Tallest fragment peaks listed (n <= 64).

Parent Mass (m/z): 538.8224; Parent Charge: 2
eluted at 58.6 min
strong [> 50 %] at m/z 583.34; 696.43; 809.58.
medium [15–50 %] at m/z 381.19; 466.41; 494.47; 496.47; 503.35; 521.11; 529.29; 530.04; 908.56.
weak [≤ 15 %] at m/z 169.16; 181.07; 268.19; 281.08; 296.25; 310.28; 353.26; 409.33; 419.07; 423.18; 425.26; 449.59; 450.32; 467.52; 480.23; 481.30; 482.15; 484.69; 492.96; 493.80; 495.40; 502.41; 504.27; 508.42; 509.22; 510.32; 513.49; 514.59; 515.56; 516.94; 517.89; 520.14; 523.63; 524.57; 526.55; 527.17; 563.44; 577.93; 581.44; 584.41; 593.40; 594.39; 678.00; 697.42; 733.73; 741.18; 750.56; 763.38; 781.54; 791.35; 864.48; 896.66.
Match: APVLLSSLDR[+6.0201]
Estimated confidence: 0.99
Close rivals: nothing close
Formula: C41[13C]6H83N13O15; Calculated mass: 1075.6333 Da; Precursor error: -2.8 ppm; Matched intensity: 69%; Backbone bonds with an ion: 9 of 9; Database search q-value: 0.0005; Protein: Prostaglandin F2 receptor negative regulator (Ptgfrn, Q9WV91); Protein positions: 742-751; Protein's organism: Mus musculus; Observed mass: 1075.630 Da
Assigned peaks: {"b2": 169.16, "b3": 268.19, "y2": 296.25, "a4": 353.26, "b4": 381.19, "y3": 409.33, "a5": 466.41, "b5": 494.47, "b5 M+1": 495.40, "y4": 496.47, "y9++": 503.35, "precursor-H2O++": 530.04, "b6-H2O": 563.44, "b6": 581.44, "y5": 583.34, "y5 M+1": 584.41, "y6": 696.43, "y6 M+1": 697.42, "b8": 781.54, "y7": 809.58, "b9": 896.66, "y8": 908.56}

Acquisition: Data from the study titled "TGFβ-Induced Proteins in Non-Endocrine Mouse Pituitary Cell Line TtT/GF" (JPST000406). The biological source of the sample is Mus musculus. The study asks which proteins are induced by TGFβ in the mouse pituitary cell line TtT/GF, which has folliculostellate and pericyte-like properties. SILAC was used: vehicle-treated cells in light medium were mixed with heavy-labelled cells treated with TGFβ or with the TGFβ receptor I inhibitor SB431542, in three experiments, with fractionated samples measured twice. Experimental condition: strain: TtT/GF; material: cultured cells; silac mix: vehicle (light) and TGFβ (heavy); fraction: fraction 13. The proteins were cleaved with trypsin. Mass spectrometer used: LTQ Orbitrap. Fragment masses are of low resolution, good to about 0.5 m/z.